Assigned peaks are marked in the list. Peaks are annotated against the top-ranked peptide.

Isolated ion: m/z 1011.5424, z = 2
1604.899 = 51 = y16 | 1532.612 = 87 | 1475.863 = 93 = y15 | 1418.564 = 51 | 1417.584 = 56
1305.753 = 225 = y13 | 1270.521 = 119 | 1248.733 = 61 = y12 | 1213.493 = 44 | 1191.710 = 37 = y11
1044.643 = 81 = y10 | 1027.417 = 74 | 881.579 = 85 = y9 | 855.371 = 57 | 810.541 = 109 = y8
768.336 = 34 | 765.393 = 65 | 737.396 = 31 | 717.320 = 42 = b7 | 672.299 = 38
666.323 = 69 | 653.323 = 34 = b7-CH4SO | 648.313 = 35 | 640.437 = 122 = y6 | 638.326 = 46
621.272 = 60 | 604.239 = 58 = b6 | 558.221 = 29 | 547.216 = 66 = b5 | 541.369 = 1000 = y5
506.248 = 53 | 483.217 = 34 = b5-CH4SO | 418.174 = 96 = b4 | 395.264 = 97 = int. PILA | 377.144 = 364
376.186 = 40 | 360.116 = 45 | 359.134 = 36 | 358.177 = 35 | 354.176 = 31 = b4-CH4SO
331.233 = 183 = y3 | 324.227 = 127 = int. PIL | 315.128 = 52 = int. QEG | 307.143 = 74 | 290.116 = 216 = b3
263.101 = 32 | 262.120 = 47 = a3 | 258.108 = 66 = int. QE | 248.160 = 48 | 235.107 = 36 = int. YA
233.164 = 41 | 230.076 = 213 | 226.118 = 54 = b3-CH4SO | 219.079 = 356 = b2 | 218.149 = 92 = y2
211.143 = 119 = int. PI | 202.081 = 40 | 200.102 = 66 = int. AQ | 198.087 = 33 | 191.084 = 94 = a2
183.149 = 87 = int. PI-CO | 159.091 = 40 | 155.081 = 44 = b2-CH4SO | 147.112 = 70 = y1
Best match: M(+15.99)AAQEGIGGFYAGLVPILAK (prob. 99%)
Elemental formula: C93H148N22O26S
Calculated mass: 2021.0656 Da
Precursor error: +2.3 ppm
Bonds covered: 16 of 19
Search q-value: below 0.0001
From protein: Mitochondrial phosphate carrier protein (PTTT1_LOCUS47326, A0A8J9SF90)
Location: 109-128
Taxon: Phaeodactylum tricornutum
Measured neutral mass: 2021.070 Da
Order not fixed by the main ion series: M1-A2, G13-L14, P16-I17

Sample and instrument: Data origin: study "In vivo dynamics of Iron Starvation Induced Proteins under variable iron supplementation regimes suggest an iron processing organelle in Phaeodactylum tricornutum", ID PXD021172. Taxon: Phaeodactylum tricornutum. Sample details: material: cells. Digest: trypsin. Spectrometer: Q Exactive Plus.